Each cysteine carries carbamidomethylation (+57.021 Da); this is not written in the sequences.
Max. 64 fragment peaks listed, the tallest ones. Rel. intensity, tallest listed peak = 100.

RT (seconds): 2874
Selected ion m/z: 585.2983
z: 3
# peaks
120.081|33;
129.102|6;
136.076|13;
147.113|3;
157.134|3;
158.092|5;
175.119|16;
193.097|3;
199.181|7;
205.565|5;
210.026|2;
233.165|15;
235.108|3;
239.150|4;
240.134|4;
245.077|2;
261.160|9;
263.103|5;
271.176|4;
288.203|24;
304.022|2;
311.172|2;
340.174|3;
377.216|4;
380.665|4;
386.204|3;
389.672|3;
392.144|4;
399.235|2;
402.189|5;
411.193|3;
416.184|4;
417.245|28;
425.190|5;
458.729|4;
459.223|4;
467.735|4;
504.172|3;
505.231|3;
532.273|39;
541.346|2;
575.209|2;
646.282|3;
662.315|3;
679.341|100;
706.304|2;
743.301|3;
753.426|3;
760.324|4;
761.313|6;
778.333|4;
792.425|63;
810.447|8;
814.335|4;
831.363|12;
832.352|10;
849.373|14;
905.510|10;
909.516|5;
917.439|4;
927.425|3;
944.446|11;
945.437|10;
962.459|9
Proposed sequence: QKEGYGDALLFDELR
Certainty: 0.99
Also possible: nothing close
Chemical formula: C78H120N20O26; Calculated mass: 1752.8683 Da; Error: +2.7 ppm; Share of listed intensity explained: 83%; Bonds covered: 9 of 14; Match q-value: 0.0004; Protein match: Inactive protein-arginine deiminase type-6 (PADI6, Q6TGC4); Protein positions: 518-532; Measured neutral mass: 1752.873 Da; Order not shown by the fragments: Q1-E3, G4-D7
Peak labels: 175.119 (y(1)+) | 288.203 (y(2)+) | 417.245 (y(3)+) | 532.273 (y(4)+) | 679.341 (y(5)+) | 340.174 (y(5)++) | 792.425 (y(6)+) | 905.510 (y(7)+) | 386.204 (b(3)+) | 778.333 (b(7)+) | 389.672 (b(7)++) | 849.373 (b(8)+) | 425.190 (b(8)++) | 962.459 (b(9)+) | 158.092 (y(1)-NH3+) | 271.176 (y(2)-NH3+) | 399.235 (y(3)-H2O+) | 662.315 (y(5)-NH3+) | 239.150 (b(2)-H2O+) | 240.134 (b(2)-NH3+) | 120.081 (b(2)-H2O++) | 646.282 (b(6)-NH3+) | 760.324 (b(7)-H2O+) | 761.313 (b(7)-NH3+) | 380.665 (b(7)-H2O++) | 831.363 (b(8)-H2O+) | 832.352 (b(8)-NH3+) | 416.184 (b(8)-H2O++) | 944.446 (b(9)-H2O+) | 945.437 (b(9)-NH3+) | 233.165 (int(LF-CO)) | 235.108 (int(FD-CO)) | 245.077 (int(DE)) | 261.160 (int(LF)) | 263.103 (int(FD)) | 392.144 (int(FDE)) | 505.231 (int(LFDE)) | 136.076 (imm. Y)

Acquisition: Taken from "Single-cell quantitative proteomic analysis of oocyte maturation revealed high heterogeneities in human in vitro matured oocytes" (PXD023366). The specimen is from Homo sapiens. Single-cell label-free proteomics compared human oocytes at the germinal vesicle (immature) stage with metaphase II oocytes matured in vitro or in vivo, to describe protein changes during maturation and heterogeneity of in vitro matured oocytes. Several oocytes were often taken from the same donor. The sample: material: oocyte (single cell); time: metaphase II; treatment: in vitro maturation. The proteins were cleaved with trypsin. Fragmentation: HCD; instrument: Q Exactive HF.